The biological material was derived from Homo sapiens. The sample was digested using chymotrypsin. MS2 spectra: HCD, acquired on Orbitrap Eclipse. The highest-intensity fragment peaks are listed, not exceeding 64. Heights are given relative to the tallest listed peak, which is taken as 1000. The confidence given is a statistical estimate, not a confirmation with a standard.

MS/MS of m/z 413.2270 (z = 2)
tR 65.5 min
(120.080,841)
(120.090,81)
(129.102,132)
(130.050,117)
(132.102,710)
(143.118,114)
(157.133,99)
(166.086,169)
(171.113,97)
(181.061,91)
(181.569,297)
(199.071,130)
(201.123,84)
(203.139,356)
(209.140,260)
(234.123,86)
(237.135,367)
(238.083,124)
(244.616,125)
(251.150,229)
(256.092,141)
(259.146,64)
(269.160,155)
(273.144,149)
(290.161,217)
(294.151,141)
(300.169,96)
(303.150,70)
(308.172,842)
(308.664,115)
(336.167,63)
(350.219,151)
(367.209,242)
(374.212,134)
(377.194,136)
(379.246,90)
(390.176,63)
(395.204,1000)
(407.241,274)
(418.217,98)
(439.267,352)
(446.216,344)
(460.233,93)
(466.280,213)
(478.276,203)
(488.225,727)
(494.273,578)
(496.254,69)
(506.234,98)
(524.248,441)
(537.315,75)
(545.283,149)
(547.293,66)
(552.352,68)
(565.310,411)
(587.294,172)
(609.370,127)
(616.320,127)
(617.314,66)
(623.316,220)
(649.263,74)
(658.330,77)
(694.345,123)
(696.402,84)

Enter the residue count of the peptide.
Residues: 8.

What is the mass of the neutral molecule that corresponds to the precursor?
In daltons, 824.439, from (m/z − 1.00728) × 2.

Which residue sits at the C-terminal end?
Leucine or isoleucine (L/I)

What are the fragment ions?
y_1 132.10; y_2 203.14; y_4 439.27; y_5 552.35; y_6 609.37; y_7 696.40; b_1 130.05; b_5 524.25; b_6 623.32; b_7 694.35; b_2-H2O 199.07; b_3-H2O 256.09; b_5-H2O 506.23; a_5 496.25; int GIH 308.17; int IHV 350.22; int SGIH 395.20; int GIHV 407.24

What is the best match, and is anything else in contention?
(+42.01)-SSGIHVAL
ID confidence: 0.99
Other candidates: none found

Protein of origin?
Carbonyl reductase [NADPH] 1 (CBR1, P16152), residues 2 to 9.

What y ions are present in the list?
y1, y2, y4, y5, y6 and y7.

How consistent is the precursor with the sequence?
The theoretical value, m/z 413.2269, yields a relative error of +0.3 ppm.